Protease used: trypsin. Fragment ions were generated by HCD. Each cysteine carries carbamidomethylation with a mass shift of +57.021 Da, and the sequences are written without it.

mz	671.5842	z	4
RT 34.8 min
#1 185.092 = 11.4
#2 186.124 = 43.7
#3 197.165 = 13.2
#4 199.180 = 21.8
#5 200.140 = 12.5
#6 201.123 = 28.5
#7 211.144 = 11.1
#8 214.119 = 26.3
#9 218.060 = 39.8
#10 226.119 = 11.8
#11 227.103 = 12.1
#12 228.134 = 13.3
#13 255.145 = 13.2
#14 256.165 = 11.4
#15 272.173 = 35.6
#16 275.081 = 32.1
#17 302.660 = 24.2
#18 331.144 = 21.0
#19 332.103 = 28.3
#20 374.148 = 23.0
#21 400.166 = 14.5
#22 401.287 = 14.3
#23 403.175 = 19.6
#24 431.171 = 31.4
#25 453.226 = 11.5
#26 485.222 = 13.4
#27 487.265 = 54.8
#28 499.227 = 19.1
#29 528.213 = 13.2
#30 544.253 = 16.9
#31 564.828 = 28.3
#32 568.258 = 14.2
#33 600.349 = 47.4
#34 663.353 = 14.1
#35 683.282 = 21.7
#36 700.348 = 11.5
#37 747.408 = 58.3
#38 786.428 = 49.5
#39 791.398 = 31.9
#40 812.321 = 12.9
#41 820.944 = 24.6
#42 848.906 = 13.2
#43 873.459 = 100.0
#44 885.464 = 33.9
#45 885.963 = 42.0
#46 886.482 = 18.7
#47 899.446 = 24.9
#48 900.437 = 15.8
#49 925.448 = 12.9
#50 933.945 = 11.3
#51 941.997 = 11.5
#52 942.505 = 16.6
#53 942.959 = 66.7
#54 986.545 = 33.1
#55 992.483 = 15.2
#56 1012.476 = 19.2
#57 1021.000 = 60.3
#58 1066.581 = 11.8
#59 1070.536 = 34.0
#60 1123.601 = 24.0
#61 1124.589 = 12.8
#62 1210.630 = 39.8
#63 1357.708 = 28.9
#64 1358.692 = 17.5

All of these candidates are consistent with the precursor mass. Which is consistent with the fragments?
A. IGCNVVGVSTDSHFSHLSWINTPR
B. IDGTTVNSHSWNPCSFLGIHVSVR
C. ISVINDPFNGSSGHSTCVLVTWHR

Option A. Matches (b and y ions) = 19 for A, 2 for B and 3 for C.

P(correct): 0.99
Fragment assignments: y7 = 873.459, y16++ = 942.959, y18++ = 1021.000, y4 = 487.265, y6 = 786.428, y5 = 600.349, internal-NV-CO = 186.124, y10 = 1210.630, internal-GC = 218.060, y2 = 272.173, y19++ = 1070.536, y8 = 986.545, internal-CN = 275.081, y13++ = 791.398, internal-GCNV = 431.171, y11 = 1357.708, internal-LS = 201.123, internal-GCN = 332.103, internal-NV = 214.119, y15++ = 899.446, y9 = 1123.601, internal-CNV = 374.148, b3 = 331.144, y18-NH3++ = 1012.476, b5 = 544.253, y17++ = 992.483, internal-IN = 228.134, y2-NH3 = 255.145, y14++ = 848.906, internal-IN-CO = 200.140, b7 = 700.348, internal-VVG = 256.165, y16-H2O++ = 933.945